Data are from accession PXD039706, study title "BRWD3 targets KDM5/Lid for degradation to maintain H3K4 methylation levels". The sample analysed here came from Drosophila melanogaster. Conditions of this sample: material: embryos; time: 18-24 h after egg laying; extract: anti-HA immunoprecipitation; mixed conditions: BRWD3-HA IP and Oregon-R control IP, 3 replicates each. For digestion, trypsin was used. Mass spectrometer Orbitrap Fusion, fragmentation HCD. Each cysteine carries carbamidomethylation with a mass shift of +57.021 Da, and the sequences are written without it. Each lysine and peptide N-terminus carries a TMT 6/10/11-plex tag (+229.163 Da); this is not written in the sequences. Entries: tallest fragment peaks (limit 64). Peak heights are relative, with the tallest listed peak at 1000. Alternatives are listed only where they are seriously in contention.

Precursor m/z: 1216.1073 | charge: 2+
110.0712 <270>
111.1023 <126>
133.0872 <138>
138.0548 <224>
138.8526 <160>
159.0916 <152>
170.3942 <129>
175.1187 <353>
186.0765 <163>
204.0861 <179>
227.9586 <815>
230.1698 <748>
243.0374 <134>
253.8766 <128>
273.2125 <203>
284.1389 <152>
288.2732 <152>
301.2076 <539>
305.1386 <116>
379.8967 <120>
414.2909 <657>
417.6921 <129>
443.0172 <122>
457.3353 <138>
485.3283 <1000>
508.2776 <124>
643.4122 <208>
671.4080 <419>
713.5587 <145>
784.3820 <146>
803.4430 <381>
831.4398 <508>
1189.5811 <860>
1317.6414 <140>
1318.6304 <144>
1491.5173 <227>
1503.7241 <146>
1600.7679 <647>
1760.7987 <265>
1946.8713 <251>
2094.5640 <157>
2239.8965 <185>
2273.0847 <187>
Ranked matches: {"ALAWCPWQPSTLASGGGTADR": "high"}
Modified residues: only the fixed ones
Chemical formula: C104[13C]4H164N29[15N]O32S
Calculated mass: 2430.1953 Da
Share of listed intensity explained: 64%
From protein: Cell division cycle protein 20 homolog (fzy, Q6NR32)
Protein positions: 387-407
Precursor neutral mass: 2430.200 Da
Residues whose order the peaks leave open: P9-D20
Peaks accounted for:
110.0712 <270> [unknown]
111.1023 <126> [unknown]
133.0872 <138> [unknown]
138.0548 <224> [unknown]
138.8526 <160> [unknown]
159.0916 <152> [imm. W]
170.3942 <129> [unknown]
175.1187 <353> [y1]
186.0765 <163> [unknown]
204.0861 <179> [unknown]
227.9586 <815> [unknown]
230.1698 <748> [whole tag]
243.0374 <134> [unknown]
253.8766 <128> [unknown]
273.2125 <203> [a1]
284.1389 <152> [PW internal]
288.2732 <152> [unknown]
301.2076 <539> [b1]
305.1386 <116> [unknown]
379.8967 <120> [unknown]
414.2909 <657> [b2]
417.6921 <129> [unknown]
443.0172 <122> [unknown]
457.3353 <138> [a3]
485.3283 <1000> [b3]
508.2776 <124> [unknown]
643.4122 <208> [a4]
671.4080 <419> [b4]
713.5587 <145> [unknown]
784.3820 <146> [unknown]
803.4430 <381> [a5]
831.4398 <508> [b5]
1189.5811 <860> [y13]
1317.6414 <140> [y14]
1318.6304 <144> [unknown]
1491.5173 <227> [unknown]
1503.7241 <146> [y15]
1600.7679 <647> [y16]
1760.7987 <265> [y17]
1946.8713 <251> [y18]
2094.5640 <157> [unknown]
2239.8965 <185> [unknown]
2273.0847 <187> [unknown]